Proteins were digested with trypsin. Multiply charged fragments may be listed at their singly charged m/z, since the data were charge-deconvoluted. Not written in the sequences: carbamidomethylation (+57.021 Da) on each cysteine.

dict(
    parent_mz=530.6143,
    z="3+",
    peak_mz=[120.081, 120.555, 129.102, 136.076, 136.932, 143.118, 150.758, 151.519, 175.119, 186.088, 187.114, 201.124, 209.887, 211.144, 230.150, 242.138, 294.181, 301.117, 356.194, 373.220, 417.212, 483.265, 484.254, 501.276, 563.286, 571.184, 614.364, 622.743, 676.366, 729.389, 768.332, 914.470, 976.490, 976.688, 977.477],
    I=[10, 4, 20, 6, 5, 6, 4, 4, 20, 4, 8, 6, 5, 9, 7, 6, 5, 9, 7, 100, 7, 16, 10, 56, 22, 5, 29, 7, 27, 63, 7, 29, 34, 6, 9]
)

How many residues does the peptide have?
14 amino acid residues.

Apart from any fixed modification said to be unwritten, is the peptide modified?
Yes. Reportable: deamidation on N3.

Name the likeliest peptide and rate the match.
TKN(deam)FAIGQDIQPTR - 0.95

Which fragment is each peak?
120.081 (Imm-F); 175.119 (y1); 186.088 (GQ internal); 187.114 (y3²⁺); 230.150 (b2); 242.138 (y4-H2O²⁺); 301.117 (GQD internal); 356.194 (y3-NH3); 373.220 (y3); 483.265 (y4-H2O); 484.254 (y4-NH3); 501.276 (y4); 563.286 (b5); 614.364 (y5); 676.366 (b6); 729.389 (y6); 914.470 (y8)

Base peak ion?
The identity of the m/z 373.220 peak is y3: the last 3 residues (PTR), charge 1+.

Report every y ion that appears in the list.
y1, y3, y4, y5, y6 and y8.

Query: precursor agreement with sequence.
Error in ppm: +0.1 (calculated m/z 530.6142).